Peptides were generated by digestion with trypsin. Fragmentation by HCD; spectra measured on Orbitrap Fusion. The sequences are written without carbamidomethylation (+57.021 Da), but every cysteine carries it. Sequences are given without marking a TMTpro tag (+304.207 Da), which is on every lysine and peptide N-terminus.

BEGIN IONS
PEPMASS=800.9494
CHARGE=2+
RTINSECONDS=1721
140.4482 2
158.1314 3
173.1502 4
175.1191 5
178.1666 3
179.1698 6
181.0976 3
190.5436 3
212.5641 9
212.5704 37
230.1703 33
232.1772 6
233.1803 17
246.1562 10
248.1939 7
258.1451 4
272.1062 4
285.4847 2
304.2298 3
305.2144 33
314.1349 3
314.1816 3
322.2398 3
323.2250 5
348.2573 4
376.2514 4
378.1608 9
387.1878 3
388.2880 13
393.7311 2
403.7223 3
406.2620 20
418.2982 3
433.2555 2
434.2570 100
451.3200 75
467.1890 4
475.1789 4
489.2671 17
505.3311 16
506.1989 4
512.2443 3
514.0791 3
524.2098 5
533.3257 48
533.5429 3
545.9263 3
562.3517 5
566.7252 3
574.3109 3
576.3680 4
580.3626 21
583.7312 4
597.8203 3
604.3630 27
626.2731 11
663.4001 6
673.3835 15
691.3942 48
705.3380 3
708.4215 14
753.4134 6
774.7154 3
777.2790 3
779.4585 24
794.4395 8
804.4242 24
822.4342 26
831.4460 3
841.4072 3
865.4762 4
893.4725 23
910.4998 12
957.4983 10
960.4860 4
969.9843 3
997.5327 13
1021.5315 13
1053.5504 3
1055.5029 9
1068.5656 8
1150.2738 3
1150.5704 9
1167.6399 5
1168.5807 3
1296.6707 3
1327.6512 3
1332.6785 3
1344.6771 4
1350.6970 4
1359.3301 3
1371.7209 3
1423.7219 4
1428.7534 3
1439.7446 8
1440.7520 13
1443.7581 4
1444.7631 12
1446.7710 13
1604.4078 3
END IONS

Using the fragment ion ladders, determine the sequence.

The precursor at m/z 800.9494 with charge 2+ has a neutral mass of 1599.884 Da.

y series, read from the C-terminus, beginning at water plus a proton (19.018):
y1 451.3200: +432.3022 = K(+304.21)
y2 580.3626: +129.0426 = E
y3 708.4215: +128.0589 = Q
y4 779.4585: +71.0370 = A
y5 910.4998: +131.0413 = M
y6 997.5327: +87.0329 = S
y7 1068.5656: +71.0329 = A
y8 1167.6399: +99.0743 = V
From the end of the y ladder to the whole peptide (MH+): 433.25 = E with the terminal +304.21

b series, read from the N-terminus, beginning at a proton (1.007):
b1 434.2570: +433.2497 = E with the terminal +304.21
b2 533.3257: +99.0687 = V
b3 604.3630: +71.0373 = A
b4 691.3942: +87.0312 = S
b5 822.4342: +131.0400 = M
b6 893.4725: +71.0383 = A
b7 1021.5315: +128.0590 = Q
b8 1150.5704: +129.0389 = E
MH+ - H2O - last b ion: 432.31 = K(+304.21)

The matching sequence is EVASMAQEK, which has a calculated mass of 1599.879 Da.

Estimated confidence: very strong
Peaks accounted for: 258.1451: internal-VAS, 305.2144: intact tag, 406.2620: a1, 434.2570: b1, 451.3200: y1, 505.3311: a2, 533.3257: b2, 562.3517: y2-H2O, 576.3680: a3, 580.3626: y2, 604.3630: b3, 663.4001: a4, 673.3835: b4-H2O, 691.3942: b4, 708.4215: y3, 779.4585: y4, 794.4395: a5, 804.4242: b5-H2O, 822.4342: b5, 865.4762: a6, 893.4725: b6, 910.4998: y5, 997.5327: y6, 1021.5315: b7, 1068.5656: y7, 1150.5704: b8, 1167.6399: y8